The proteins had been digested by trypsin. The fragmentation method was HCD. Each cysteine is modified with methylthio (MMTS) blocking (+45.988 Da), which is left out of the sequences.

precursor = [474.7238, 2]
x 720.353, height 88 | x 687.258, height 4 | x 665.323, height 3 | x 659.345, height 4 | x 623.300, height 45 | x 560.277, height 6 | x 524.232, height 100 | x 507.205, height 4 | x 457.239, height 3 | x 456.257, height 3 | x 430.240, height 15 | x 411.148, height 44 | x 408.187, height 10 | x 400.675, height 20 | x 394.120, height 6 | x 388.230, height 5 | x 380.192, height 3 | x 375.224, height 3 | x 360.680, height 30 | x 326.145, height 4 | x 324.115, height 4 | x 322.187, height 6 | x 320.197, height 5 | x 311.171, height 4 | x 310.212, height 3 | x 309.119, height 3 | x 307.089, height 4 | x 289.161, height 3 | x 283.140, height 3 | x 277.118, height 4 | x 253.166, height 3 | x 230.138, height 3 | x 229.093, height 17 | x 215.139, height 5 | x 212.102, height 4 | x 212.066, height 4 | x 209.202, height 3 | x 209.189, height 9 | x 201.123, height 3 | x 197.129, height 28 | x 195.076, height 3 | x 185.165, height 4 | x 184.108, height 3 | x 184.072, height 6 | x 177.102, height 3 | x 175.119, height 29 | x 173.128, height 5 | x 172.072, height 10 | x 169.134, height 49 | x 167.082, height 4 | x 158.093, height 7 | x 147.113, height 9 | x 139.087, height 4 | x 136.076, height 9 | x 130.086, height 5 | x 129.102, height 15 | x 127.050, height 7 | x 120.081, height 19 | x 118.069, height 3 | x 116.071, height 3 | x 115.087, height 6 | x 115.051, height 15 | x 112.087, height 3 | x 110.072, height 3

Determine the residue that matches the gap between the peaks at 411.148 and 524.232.
Gap: 113.084 | Match: leucine or isoleucine (L/I) | Residue mass: 113.084

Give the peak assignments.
{"175.119": "y1", "324.115": "y2", "411.148": "y3", "524.232": "y4", "623.300": "y5", "720.353": "y6", "360.680": "y6²⁺", "115.051": "b2", "229.093": "b3", "326.145": "b4", "158.093": "y1-NH3", "307.089": "y2-NH3", "394.120": "y3-NH3", "507.205": "y4-NH3", "212.066": "b3-NH3", "309.119": "b4-NH3", "408.187": "b5-NH3", "169.134": "int PV-CO", "172.072": "int GN", "173.128": "int IS-CO", "184.108": "int NP-CO", "197.129": "int PV", "201.123": "int IS", "212.102": "int NP", "310.212": "int PVI", "311.171": "int NPV", "112.087": "imm(R-NH3)"}

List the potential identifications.
* GGNPVISCR, near certain, 99%

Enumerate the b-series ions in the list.
b2, b3 and b4.

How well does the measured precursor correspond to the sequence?
Against the calculated m/z of 474.7231, the error is +1.4 ppm.

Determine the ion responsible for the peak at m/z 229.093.
m/z 229.093: b3, the first 3 residues (GGN), charge 1+.

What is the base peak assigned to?
m/z 524.232, ion y4, the last 4 residues (ISCR), charge 1+.